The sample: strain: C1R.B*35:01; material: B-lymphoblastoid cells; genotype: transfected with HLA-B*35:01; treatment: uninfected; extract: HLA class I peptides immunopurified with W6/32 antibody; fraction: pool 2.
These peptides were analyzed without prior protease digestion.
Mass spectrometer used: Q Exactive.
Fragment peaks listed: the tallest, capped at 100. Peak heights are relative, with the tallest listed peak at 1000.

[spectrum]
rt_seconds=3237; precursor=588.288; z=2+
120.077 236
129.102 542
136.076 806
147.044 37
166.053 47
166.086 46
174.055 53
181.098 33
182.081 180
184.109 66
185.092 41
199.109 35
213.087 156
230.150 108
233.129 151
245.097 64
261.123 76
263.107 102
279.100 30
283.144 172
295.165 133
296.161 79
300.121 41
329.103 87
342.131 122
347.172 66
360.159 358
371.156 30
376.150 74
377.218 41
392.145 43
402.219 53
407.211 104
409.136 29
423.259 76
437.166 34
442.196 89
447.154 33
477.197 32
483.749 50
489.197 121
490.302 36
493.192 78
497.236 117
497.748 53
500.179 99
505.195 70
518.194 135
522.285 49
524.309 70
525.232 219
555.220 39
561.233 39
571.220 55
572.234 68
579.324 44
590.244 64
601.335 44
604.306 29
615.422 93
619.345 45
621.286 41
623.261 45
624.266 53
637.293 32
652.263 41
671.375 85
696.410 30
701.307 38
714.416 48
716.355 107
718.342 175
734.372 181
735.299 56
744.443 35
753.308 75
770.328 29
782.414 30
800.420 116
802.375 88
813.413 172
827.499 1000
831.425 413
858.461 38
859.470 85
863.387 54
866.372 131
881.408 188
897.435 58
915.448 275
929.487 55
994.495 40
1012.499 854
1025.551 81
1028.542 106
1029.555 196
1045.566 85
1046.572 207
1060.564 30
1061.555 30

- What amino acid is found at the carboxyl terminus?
  Y, that is, tyrosine.

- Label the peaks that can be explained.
  182.081,y1 +Y
295.165,y2 +L
423.259,y3 +K
524.309,y4 +T
671.375,y5 +F
800.420,y6 +E
915.448,y7 +D
1012.499,y8 +P
261.123,b2 +YP
376.150,b3 +D
505.195,b4 +E
652.263,b5 +F
753.308,b6 +T
881.408,b7 +K
994.495,b8 +L
497.748,b8²⁺
782.414,y6-H2O
897.435,y7-H2O
735.299,b6-H2O
863.387,b7-H2O
233.129,a2
477.197,a4
624.266,a5
342.131,int. PDE
377.218,int. FTK
392.145,int. DEF
489.197,int. PDEF
490.302,int. FTKL
493.192,int. DEFT
590.244,int. PDEFT
718.342,int. PDEFTK
136.076,imm. Y

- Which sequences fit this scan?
  YPDEFTKLY, 99%

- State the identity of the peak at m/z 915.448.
  m/z 915.448 = y7; the last 7 residues (DEFTKLY), charge 1+.